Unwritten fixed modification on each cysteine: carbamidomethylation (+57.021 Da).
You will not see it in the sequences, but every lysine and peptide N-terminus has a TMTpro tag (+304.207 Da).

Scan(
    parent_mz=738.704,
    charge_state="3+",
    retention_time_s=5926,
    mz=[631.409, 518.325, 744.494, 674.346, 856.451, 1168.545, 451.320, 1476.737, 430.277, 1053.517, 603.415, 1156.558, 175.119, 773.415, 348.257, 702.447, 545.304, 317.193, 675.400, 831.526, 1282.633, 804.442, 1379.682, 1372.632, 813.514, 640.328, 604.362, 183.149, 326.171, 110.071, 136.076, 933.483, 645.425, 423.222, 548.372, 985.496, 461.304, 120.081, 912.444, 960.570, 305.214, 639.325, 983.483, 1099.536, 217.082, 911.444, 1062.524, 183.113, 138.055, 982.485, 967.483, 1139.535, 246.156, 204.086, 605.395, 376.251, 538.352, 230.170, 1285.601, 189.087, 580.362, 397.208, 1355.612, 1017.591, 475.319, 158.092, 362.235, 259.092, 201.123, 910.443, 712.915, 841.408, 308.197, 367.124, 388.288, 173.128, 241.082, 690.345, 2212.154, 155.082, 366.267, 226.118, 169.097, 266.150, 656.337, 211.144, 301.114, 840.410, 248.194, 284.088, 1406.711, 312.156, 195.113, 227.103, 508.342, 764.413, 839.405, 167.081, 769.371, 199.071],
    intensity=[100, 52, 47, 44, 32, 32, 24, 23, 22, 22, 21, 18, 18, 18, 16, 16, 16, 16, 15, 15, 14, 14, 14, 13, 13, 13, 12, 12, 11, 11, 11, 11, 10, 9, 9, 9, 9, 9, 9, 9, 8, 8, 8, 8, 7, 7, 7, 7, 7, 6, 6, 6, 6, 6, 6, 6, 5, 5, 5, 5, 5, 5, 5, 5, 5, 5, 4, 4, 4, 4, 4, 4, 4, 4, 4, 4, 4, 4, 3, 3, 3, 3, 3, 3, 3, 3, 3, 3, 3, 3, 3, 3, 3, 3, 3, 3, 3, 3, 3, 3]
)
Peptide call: GVGIISEGNET[+79.9663]VEDIAAR
Est. probability: 0.99
Modifications: phosphorylation on T11; Elemental formula: C84[13C]7H154N23[15N]2O36P; Theoretical neutral mass: 2213.0901 Da; Bond coverage: 15 of 17; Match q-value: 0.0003; Precursor neutral mass: 2213.090 Da; Residues the ladder does not order: N9-T11
Identified fragments: 158.092: y1-NH3 | 173.128: internal IS-CO | 175.119: y1 | 183.113: internal IS-H2O | 189.087: internal SE-CO | 199.071: internal SE-H2O | 201.123: internal IS | 217.082: internal SE | 246.156: y2 | 301.114: internal EGN | 305.214: intact tag | 317.193: y3 | 362.235: b1 | 430.277: y4 | 461.304: b2 | 518.325: b3 | 545.304: y5 | 603.415: a4 | 631.409: b4 | 656.337: y6-H2O | 674.346: y6 | 744.494: b5 | 773.415: y7 | 813.514: b6-H2O | 831.526: b6 | 856.451: y8-H3PO4 | 960.570: b7 | 985.496: y9-H3PO4 | 1017.591: b8 | 1099.536: y10-H3PO4 | 1156.558: y11-H3PO4 | 1285.601: y12-H3PO4 | 1372.632: y13-H3PO4

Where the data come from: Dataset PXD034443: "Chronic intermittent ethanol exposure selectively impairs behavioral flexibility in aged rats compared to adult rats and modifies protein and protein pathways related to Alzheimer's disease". Sample species: Rattus norvegicus. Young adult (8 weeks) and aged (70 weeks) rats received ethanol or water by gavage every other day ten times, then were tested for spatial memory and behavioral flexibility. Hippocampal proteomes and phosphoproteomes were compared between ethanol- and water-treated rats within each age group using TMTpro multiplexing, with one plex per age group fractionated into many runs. Sample conditions: material: hippocampus; time: aged (70 weeks old at start); extract: phosphopeptide enrichment; tmt mix: ethanol gavage and water gavage rats; fraction: 5. Proteins were proteolysed with trypsin. Instrument used: Q Exactive HF.